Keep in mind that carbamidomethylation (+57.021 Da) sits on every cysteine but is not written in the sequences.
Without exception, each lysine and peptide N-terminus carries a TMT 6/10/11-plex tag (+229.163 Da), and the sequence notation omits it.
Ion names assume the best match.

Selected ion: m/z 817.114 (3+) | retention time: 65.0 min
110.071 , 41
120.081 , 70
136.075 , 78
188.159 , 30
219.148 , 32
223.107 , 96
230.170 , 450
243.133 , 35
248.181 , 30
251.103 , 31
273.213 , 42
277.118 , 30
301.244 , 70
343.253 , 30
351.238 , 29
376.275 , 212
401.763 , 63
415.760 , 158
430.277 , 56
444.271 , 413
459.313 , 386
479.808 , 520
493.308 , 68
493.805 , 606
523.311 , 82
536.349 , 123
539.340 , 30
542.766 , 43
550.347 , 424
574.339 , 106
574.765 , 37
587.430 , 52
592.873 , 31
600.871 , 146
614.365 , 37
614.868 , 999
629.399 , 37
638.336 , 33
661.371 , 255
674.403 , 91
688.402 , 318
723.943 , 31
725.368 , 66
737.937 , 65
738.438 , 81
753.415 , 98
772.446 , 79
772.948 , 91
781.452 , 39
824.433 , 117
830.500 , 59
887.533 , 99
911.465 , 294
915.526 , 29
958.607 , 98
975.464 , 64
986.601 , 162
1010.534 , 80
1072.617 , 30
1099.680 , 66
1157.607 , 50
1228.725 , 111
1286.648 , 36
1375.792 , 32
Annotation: y1 376.275, y2 523.311, y3 638.336, y4 725.368, y6 975.464, b1 587.430, b2^2 351.238, b3^2 415.760, b4 887.533, b4^2 444.271, b5 986.601, b5^2 493.805, b6 1099.680, b6^2 550.347, b7 1228.725, b7^2 614.868, b8 1375.792, b8^2 688.402, b9^2 737.937, b10^2 781.452, y2-CH4SO 459.313, y3-CH4SO 574.339, y4-CH4SO 661.371, y5-CH4SO 824.433, y6-CH4SO 911.465, y7-CH4SO 1010.534, y8-CH4SO 1157.607, y9-CH4SO 1286.648, b10-H2O^2 772.446, a5 958.607, internal-SY-CO 223.107, internal-IE 243.133, internal-SY 251.103, internal-EF 277.118, immonium F 120.081, immonium Y 136.075, cleaved tag 230.170, b9^2 isotope 738.438, b10-H2O^2 isotope 772.948
Proposed peptide: KNEGVIEFVSYSDM(ox)K
Match confidence: very strong
Mods: oxidation on M14
Elemental formula: C101[13C]12H180N21[15N]3O33S
Intensity explained: 78%
Order taken from the database: none

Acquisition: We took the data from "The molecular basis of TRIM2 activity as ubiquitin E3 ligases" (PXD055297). Organisms in this study: Homo sapiens and Mus musculus. Sample details: method: TMT isobaric labelling, high pH reversed-phase fractionation, nanoLC-MS/MS DDA; fraction: fraction 3. Proteins were cut into peptides with trypsin. Ion dissociation was performed by HCD.